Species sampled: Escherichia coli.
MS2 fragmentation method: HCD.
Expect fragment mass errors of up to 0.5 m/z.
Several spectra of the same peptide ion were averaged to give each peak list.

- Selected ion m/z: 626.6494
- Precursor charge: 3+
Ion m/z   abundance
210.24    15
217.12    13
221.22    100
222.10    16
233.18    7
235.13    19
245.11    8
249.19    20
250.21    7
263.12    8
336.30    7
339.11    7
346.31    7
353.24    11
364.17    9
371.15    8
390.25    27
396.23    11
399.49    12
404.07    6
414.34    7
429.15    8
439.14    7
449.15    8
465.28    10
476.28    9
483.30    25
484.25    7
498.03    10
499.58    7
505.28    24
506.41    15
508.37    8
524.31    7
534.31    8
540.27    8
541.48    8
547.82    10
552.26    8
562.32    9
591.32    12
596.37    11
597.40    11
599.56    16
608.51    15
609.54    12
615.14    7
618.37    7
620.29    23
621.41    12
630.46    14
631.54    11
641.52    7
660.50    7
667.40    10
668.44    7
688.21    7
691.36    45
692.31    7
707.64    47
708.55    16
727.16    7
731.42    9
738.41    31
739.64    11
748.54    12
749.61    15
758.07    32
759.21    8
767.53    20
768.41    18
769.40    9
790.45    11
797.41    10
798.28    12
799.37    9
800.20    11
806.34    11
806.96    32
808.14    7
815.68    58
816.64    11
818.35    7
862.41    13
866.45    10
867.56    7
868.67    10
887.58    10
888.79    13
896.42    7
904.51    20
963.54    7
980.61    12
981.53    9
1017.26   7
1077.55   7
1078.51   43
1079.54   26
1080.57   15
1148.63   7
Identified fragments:
390.25 → y4
1078.51 → y11
608.51 → y12^2+
707.64 → y14^2+
758.07 → y15^2+
815.68 → y16^2+
249.19 → b2
364.17 → b3
465.28 → b4
562.32 → b5
800.20 → b7
866.45 → b17^2+
963.54 → y10-H2O
221.22 → a2
336.30 → a3
1079.54 → y11 M+1
Candidates, best first:
1) TFDTPTHPNSL[Label:13C(6)]ALSADGK 99%
Modified residues: a heavy SILAC label on L11
Calculated mass: 1876.9262 Da
Explained intensity: 31%
Protein: Uncharacterized protein YncE (yncE, P76116)
Organism: Escherichia coli